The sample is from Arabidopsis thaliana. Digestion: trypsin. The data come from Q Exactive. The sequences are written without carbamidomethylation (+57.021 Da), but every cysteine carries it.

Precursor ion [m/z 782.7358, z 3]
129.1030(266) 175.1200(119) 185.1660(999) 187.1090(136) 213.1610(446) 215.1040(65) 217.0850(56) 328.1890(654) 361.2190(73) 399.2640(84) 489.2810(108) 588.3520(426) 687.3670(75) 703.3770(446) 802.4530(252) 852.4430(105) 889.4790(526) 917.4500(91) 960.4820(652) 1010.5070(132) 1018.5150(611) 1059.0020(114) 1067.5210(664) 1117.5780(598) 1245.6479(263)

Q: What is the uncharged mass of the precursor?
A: Using (m/z − 1.00728) × 3, the mass is 2345.186 Da.

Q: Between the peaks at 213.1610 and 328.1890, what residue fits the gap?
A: The residue mass of aspartate (D) is 115.0269, which matches the gap of 115.0280.

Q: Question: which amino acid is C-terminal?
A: Arginine (R)

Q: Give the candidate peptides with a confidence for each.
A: IVDVSESAGDKQVESVDVQSVR, firm, 99%

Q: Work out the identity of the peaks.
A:
175.1200,y1
185.1660,a2
187.1090,int. VS
213.1610,b2
215.1040,int. VD
217.0850,int. SE
328.1890,b3
361.2190,y3
489.2810,y4
588.3520,y5
687.3670,y12²⁺
703.3770,y6
802.4530,y7
852.4430,y16²⁺
889.4790,y8
960.4820,y18²⁺
1018.5150,y9
1059.0020,y20-NH3²⁺
1067.5210,y20²⁺
1117.5780,y10
1245.6479,y11